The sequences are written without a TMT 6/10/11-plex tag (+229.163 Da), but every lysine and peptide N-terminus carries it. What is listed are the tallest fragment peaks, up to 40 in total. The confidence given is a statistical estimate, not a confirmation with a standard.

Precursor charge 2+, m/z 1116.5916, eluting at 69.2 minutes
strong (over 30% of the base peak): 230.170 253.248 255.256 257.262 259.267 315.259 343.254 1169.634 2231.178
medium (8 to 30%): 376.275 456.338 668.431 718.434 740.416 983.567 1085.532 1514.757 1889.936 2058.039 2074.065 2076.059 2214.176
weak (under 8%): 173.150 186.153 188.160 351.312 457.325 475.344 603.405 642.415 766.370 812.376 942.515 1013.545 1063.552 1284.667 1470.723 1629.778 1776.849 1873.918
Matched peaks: 376.275 [y1], 475.344 [y2], 1169.634 [y9], 1284.667 [y10], 1514.757 [y12], 1629.778 [y13], 1776.849 [y14], 1889.936 [y15], 343.254 [b1], 456.338 [b2], 603.405 [b3], 718.434 [b4], 1063.552 [b7], 315.259 [a1], 230.170 [tag ion]
Hits:
* ILFDTEDGEISATNVK, carrying a sodium ion in place of a proton (+21.982 Da) at an undetermined site - 0.90
Protein match: Cupin type-1 domain-containing protein (KIW84_024656, A0A9D5BCZ9)
Position in protein: 54-69
Precursor neutral mass: 2231.169 Da

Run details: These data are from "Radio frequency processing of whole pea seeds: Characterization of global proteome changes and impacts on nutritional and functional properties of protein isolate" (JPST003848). Sample source (organism): Lathyrus oleraceus subsp. oleraceus. Conditions of this sample: material: seed protein isolate. The proteins underwent trypsin digestion. The instrument used was Q Exactive.